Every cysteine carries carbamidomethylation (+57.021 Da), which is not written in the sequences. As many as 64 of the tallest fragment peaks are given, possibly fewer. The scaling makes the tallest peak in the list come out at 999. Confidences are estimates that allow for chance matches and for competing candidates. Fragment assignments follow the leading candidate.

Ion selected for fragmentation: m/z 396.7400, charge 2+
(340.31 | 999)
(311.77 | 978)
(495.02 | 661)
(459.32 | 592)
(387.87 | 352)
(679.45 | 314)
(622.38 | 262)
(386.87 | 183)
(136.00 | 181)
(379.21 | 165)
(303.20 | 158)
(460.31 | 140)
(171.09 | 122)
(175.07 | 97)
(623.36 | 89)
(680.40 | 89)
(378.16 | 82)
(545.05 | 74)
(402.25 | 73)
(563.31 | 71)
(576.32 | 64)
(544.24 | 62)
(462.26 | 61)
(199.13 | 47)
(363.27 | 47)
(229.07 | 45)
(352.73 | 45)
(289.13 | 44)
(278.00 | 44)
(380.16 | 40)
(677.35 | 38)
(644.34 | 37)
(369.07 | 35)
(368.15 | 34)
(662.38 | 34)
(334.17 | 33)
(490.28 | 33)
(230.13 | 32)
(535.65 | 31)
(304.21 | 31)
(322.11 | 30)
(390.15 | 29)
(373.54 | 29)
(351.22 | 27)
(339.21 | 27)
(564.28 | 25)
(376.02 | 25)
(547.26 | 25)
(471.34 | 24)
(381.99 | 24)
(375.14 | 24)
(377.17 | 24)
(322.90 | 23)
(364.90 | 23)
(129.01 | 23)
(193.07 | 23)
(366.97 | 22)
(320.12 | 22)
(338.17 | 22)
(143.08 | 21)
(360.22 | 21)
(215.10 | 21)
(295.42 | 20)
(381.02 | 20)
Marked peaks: y1 +R at 175.07, y2 +K at 303.20, y3 +V at 402.25, y4 +G at 459.32, y5 +Y at 622.38, y5++ at 311.77, y6 +G at 679.45, y6++ at 340.31, b2 +LG at 171.09, b3 +Y at 334.17, b5 +GV at 490.28, y6-NH3 at 662.38, a2 at 143.08, prec-H2O++ at 387.87, Y immonium at 136.00, y4 isotope at 460.31, y5 isotope at 623.36, y6 isotope at 680.40
Peptide candidates:
1. LGYGVKR | 99%
Modified residues: none
Formula: C36H61N11O9
Theoretical neutral mass: 791.4654 Da
Error: +0.1 ppm
Bond coverage: 6 of 6
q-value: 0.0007
Taxon: Thermaerobacillus caldiproteolyticus
Stretches of unproven order: none

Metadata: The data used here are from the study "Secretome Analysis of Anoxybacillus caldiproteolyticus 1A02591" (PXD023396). The sample was taken from Thermaerobacillus caldiproteolyticus. Experimental condition: strain: 1A02591; material: culture supernatant (secretome); medium: casein medium (0.3% casein, 0.2% yeast extract, artificial seawater, pH 7.5); time: 12 h growth at 55°C; extract: TCA/acetone precipitated proteins, trypsin digest; genome: JAEILW000000000. Peptides were generated by digestion with trypsin. Spectra were acquired by CID fragmentation; the instrument was LTQ Orbitrap Elite. MS2 resolution: low (0.5 m/z tolerance).